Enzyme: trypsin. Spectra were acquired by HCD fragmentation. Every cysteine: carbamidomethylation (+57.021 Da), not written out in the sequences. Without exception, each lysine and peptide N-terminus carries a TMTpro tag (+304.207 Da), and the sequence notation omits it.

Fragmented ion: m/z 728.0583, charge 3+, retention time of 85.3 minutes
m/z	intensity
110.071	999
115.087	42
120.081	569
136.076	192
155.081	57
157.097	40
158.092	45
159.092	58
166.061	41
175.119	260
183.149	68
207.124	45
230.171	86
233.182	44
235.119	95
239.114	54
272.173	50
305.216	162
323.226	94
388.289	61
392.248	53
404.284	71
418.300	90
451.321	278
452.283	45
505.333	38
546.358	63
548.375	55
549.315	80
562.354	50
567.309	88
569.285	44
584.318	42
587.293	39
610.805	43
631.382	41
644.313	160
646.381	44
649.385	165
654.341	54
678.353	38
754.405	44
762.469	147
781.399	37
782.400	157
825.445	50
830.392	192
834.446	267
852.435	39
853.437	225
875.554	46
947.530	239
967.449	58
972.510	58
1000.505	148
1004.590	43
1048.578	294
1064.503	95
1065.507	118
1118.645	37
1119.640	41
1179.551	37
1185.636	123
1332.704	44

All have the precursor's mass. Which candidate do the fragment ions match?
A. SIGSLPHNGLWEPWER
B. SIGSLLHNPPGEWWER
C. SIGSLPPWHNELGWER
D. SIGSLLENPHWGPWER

SIGSLLENPHWGPWER, labeled D.

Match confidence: fairly confident, 90%
Peak identities: 110.071 = H immonium; 175.119 = y1; 830.392 = y6; 649.385 = b4; 305.216 = intact tag; 644.313 = y5; 762.469 = b5; 1065.507 = y8 13C; 1064.503 = y8; 159.092 = W immonium; 967.449 = y7; 392.248 = b1; 562.354 = b3; 875.554 = b6; 158.092 = y1-NH3; 569.285 = y4-H2O; 1004.590 = b7; 631.382 = b4-H2O; 1119.640 = b8 13C; 587.293 = y4; 505.333 = b2; 1118.645 = b8